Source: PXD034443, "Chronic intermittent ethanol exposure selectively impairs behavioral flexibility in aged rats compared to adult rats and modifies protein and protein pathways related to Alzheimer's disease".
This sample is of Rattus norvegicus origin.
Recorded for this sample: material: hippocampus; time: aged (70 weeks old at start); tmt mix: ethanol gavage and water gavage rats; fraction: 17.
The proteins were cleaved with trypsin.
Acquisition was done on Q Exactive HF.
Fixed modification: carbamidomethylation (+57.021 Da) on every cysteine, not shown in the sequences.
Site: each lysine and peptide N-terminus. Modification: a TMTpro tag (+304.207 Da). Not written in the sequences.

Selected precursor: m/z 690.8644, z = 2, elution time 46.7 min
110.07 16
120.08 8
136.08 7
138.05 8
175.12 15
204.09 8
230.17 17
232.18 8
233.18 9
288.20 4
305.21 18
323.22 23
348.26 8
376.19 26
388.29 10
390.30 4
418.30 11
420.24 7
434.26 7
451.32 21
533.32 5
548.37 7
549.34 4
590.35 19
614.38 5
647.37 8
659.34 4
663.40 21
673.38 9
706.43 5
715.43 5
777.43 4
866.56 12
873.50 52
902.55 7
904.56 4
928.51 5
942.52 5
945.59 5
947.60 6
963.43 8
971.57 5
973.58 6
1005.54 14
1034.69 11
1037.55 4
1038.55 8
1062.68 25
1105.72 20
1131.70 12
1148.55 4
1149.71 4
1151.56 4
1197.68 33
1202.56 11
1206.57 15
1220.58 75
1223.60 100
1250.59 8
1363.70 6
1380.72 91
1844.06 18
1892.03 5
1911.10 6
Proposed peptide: LMNNLDSNR
Match confidence: strong
Other candidates: none
Mods: only the fixed ones
Bond coverage: 4 of 8
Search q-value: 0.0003
Species: Rattus norvegicus
Neutral mass: 1379.714 Da
Fragment matches:
175.12  y(1)
305.21  whole tag
376.19  y(3)
390.30  a(1)
418.30  b(1)
549.34  b(2)
963.43  y(8)
1005.54  b(6)
1380.72  precursor